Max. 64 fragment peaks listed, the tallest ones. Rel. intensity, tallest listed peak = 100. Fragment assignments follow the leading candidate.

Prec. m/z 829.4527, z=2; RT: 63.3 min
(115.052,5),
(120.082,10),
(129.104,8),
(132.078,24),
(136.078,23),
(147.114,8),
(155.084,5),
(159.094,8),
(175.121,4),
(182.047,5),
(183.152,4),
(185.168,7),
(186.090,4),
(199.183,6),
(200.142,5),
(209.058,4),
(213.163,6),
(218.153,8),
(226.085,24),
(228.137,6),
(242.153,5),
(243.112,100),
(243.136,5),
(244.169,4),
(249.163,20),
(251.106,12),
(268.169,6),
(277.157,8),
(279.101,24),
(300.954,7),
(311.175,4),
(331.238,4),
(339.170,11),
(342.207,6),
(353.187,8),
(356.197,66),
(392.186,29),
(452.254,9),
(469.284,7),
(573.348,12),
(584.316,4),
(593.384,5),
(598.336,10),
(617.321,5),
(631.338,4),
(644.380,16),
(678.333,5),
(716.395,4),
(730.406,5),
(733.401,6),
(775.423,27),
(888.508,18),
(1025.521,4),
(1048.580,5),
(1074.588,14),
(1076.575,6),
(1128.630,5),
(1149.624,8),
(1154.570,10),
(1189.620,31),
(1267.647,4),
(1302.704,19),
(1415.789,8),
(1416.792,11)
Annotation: 129.104: y1-H2O; 147.114: y1; 159.094: Imm-W; 186.090: internal AN; 200.142: y2-H2O; 218.153: y2; 226.085: b2-NH3; 242.153: internal QL; 243.112: b2; 331.238: y3; 339.170: b3-NH3; 342.207: internal LID; 356.197: b3; 452.254: b4-NH3; 469.284: b4; 573.348: y5; 584.316: b5; 644.380: y6; 775.423: y7; 888.508: y8; 1074.588: y9; 1189.620: y10; 1302.704: y11; 1415.789: y12; 1416.792: y12 isotope
Match: NQLIDWLMANQLAK
Posterior probability: 99%
Lower-ranked matches: none in contention
Mods: none | Elemental formula: C74H120N20O21S | Bonds covered: 11 of 13 | Protein match: DNA alkylation repair protein (RAK27_13510, A0AAW9K651) | Protein positions: 80-93 | Neutral mass: 1656.891 Da

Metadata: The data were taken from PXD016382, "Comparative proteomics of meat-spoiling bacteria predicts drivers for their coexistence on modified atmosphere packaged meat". Sample conditions: material: bacterial cells; medium: meat simulation medium; time: exponential growth phase. Cleaved with trypsin. The mass spectrometer used was Q Exactive HF-X, with HCD as the fragmentation method.